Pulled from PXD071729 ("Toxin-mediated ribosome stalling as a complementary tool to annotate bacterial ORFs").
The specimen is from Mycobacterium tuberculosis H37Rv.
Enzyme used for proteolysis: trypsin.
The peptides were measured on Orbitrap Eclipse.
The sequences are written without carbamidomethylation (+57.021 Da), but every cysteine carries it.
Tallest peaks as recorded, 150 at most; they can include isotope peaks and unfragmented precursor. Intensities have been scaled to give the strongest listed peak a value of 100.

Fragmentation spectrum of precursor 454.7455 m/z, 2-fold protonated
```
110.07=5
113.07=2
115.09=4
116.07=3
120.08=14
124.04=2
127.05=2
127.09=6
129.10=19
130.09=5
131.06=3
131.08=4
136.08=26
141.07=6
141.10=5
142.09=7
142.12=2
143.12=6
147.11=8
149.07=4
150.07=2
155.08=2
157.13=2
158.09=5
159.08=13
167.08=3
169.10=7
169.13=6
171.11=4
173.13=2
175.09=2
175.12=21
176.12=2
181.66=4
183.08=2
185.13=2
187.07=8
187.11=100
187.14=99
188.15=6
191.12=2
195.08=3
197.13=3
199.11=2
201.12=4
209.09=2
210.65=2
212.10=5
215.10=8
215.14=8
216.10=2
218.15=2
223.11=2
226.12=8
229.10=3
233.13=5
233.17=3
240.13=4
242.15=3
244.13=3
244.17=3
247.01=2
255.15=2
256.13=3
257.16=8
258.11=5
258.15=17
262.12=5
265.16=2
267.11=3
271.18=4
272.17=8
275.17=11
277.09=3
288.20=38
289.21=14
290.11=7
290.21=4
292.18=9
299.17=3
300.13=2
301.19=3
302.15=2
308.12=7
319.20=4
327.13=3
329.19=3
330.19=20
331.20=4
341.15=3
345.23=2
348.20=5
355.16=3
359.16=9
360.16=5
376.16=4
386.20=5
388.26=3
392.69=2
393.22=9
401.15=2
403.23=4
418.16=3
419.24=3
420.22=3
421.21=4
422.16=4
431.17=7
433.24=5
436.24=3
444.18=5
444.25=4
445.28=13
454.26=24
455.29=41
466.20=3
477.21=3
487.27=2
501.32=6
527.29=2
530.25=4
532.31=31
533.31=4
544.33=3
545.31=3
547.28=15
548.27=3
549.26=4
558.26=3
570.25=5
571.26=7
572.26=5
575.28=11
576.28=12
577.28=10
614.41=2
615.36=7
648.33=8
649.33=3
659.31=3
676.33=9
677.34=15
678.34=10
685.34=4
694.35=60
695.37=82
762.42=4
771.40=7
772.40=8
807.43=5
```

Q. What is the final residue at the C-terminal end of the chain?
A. It is lysine (K).

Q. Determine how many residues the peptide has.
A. The peptide has 8 residues.

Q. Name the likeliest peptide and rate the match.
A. TLFNNTAK
Confidence: 99%

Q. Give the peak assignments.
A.
mz,ion
120.08,imm F
129.10,y_1-H2O
130.09,y_1-NH3
147.11,y_1
187.14,a_2
188.15,a_2 13C
197.13,b_2-H2O
201.12,y_2-NH3
215.14,b_2
218.15,y_2
301.19,y_3-H2O
319.20,y_3
376.16,internal-FNN
433.24,y_4
477.21,internal-FNNT
547.28,y_5
694.35,y_6
807.43,y_7
Apparently also in the isolation window: DKDPNLTGDDIR, 3+, precursor 453.56. Ions: y_1 175.12, b_2 244.13, y_2 288.20, b_3 359.16, y_3 403.23, b_5 570.25, y_5 575.28, y_6 676.33